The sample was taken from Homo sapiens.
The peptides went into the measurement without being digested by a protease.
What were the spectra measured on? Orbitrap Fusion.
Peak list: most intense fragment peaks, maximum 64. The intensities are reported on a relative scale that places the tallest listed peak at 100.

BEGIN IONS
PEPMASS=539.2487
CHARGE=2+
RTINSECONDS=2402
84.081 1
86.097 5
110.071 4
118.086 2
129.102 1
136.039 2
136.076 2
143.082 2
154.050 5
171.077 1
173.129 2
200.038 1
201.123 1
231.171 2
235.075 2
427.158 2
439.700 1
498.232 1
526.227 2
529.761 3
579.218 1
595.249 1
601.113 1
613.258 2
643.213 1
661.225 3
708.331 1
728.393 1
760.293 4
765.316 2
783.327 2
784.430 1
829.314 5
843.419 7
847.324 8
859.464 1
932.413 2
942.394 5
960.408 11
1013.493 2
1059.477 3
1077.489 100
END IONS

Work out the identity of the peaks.
y1 +V at 118.086; y2 +L at 231.171; y7 at 728.393; y8 +D at 843.419; b2 +SM(+15.99) at 235.075; b6 at 661.225; b7 +V at 760.293; b8 +S at 847.324; b9 +L at 960.408; b2-CH4SO at 171.077; b6-H2O at 643.213; b8-CH4SO at 783.327; b8-H2O at 829.314; b9-H2O at 942.394; a9 at 932.413; parent at 1077.489; int DSSH at 427.158; immonium L/I at 86.097; immonium H at 110.071

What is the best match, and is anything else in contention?
SM(+15.99)DSSHVSLV
ID confidence: high, 99%

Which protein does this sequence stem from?
Proliferating cell nuclear antigen (PCNA, P12004), residues 39 to 48.

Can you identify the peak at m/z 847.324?
m/z 847.324: b8, the first 8 residues (SMDSSHVS), charge 1+.

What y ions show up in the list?
y1, y2, y7 and y8.